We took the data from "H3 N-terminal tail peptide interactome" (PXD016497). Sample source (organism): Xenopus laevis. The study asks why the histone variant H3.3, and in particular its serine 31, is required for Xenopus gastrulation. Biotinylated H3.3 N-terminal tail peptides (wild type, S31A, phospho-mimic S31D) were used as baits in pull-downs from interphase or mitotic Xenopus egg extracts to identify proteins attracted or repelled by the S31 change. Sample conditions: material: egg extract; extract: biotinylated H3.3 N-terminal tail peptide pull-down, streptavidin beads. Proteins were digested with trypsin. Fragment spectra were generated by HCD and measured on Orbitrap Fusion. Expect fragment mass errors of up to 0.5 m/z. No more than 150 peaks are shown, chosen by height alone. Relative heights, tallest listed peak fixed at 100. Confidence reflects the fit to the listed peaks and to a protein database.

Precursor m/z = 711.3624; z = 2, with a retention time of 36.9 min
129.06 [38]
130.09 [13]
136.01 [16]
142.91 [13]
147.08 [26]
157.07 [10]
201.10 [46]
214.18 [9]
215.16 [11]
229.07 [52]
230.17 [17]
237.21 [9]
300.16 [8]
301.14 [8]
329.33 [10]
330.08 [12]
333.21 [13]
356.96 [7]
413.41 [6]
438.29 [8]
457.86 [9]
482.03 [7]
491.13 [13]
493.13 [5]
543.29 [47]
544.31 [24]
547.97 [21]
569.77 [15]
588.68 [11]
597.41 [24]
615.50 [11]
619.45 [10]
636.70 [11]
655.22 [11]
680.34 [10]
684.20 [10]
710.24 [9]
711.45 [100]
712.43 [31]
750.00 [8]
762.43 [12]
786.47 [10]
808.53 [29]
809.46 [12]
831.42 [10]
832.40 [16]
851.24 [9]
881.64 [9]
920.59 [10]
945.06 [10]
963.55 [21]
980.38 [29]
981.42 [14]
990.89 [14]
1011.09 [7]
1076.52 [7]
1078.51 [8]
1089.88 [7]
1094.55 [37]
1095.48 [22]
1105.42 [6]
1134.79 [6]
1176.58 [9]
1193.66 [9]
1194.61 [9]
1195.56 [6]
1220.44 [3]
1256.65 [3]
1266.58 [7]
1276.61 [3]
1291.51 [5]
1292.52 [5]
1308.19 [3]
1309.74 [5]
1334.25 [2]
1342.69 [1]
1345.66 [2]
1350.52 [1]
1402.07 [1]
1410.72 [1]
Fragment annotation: 229.07: b2 | 543.29: y4 | 201.10: a2 | 129.06: y1-H2O | 1094.55: y10 | 980.38: y9 | 808.53: y7 | 147.08: y1 | 597.41: y11 2+ | 1095.48: y10 isotope | 547.97: y10 2+ | 981.42: y9 isotope | 333.21: y2 | 809.46: y7 isotope | 680.34: y5 | 1193.66: y11 | 1176.58: y11-NH3 | 300.16: a3 | 1076.52: y10-H2O
Best match: IDVNGDGAHPLWK (near certain, 99%)
Modified residues: none
Molecular formula: C64H96N18O19
Calculated mass: 1420.7099 Da
Precursor mass error: +0.2 ppm
Share of listed intensity explained: 41%
Cleavages seen: 8 of 12
Measured neutral mass: 1420.710 Da
Stretches of unproven order: I1-D2, G5-D6, G7-A8, P10-L11